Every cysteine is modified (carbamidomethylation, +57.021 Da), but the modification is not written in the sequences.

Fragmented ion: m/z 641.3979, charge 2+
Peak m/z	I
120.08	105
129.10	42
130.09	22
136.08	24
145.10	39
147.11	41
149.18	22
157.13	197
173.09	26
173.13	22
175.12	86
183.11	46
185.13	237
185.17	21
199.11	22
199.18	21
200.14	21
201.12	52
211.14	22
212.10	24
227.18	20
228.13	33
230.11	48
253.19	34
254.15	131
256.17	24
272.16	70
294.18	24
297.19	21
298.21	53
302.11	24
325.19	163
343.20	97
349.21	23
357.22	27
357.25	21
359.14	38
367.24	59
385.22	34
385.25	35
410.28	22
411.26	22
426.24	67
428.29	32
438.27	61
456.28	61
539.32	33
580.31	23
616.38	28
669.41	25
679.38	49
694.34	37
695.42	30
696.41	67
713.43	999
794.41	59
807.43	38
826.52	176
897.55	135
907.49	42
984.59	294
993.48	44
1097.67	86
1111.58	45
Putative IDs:
1. ALLSAIPTINIR, 99%
Modifications: none
Formula: C58H104N16O16
Monoisotopic mass: 1280.7816 Da
Explained intensity: 72%
Cleavages seen: 7 of 11
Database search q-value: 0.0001
Organism: Fusobacterium nucleatum
Residues whose order the peaks leave open: A1-L2, T8-I11
Peak identities:
| m/z | ion |
|---|---|
| 175.12 | y1 |
| 616.38 | y5 |
| 713.43 | y6 |
| 357.22 | y6++ |
| 826.52 | y7 |
| 897.55 | y8 |
| 984.59 | y9 |
| 1097.67 | y10 |
| 185.13 | b2 |
| 298.21 | b3 |
| 385.25 | b4 |
| 456.28 | b5 |
| 385.22 | y3-NH3 |
| 695.42 | y6-H2O |
| 696.41 | y6-NH3 |
| 367.24 | b4-H2O |
| 438.27 | b5-H2O |
| 157.13 | a2 |
| 357.25 | a4 |
| 428.29 | a5 |
| 173.13 | internal LS-CO |
| 183.11 | internal LS-H2O |
| 199.11 | internal PT |
| 199.18 | internal LL-CO |
| 200.14 | internal IN-CO |
| 201.12 | internal LS |
| 211.14 | internal IP |
| 227.18 | internal LL |
| 228.13 | internal IN |
| 254.15 | internal LSA-H2O |
| 272.16 | internal LSA |
| 426.24 | internal PTIN |
| 539.32 | internal PTINI |

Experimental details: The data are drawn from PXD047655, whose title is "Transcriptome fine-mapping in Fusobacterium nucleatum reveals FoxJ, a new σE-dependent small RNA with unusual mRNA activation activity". Biological source: Fusobacterium nucleatum subsp. nucleatum ATCC 23726. Experimental condition: strain: ATCC 23726; material: cells; genome: NZ_CP028109.1. Protein cleavage by trypsin. Fragmentation was carried out by HCD, with Orbitrap Fusion as the instrument.